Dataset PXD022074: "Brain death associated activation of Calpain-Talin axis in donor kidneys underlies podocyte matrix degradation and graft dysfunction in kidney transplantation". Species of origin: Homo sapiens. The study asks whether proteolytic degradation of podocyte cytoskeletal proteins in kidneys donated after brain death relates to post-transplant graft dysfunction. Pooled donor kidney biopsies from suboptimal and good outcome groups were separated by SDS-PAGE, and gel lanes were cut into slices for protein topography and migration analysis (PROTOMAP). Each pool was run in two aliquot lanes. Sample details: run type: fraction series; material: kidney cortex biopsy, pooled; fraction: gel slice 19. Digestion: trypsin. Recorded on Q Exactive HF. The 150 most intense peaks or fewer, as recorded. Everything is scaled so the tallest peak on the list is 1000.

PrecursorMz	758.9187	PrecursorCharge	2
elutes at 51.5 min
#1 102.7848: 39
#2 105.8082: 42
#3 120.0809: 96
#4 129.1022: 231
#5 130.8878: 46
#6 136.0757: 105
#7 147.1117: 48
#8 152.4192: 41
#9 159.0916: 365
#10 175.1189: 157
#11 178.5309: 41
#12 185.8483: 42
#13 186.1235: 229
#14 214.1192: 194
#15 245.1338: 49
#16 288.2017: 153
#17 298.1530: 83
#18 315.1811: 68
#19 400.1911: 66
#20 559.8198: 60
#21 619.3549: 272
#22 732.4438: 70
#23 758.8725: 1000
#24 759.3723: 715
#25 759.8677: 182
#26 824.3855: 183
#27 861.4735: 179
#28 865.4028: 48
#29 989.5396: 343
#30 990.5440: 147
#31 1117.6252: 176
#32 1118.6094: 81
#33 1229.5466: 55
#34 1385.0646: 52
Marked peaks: y1 +R at 175.1189, y5 at 619.3549, y6 +L at 732.4438, y7 +E at 861.4735, y8 +Q at 989.5396, y9 +K at 1117.6252, b2 +NV at 214.1192, b3 +W at 400.1911, a2 at 186.1235, int. WK at 315.1811, imm. F at 120.0809, imm. W at 159.0916, y8 13C at 990.5440
Possible sequences:
  NVWKQELPLSFR 0.99
Modified residues: none
Chemical formula: C71H109N19O18
Theoretical neutral mass: 1515.8198 Da
Matched intensity: 42%
Bond coverage: 7 of 11
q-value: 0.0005
Organism: Homo sapiens
Measured neutral mass: 1515.823 Da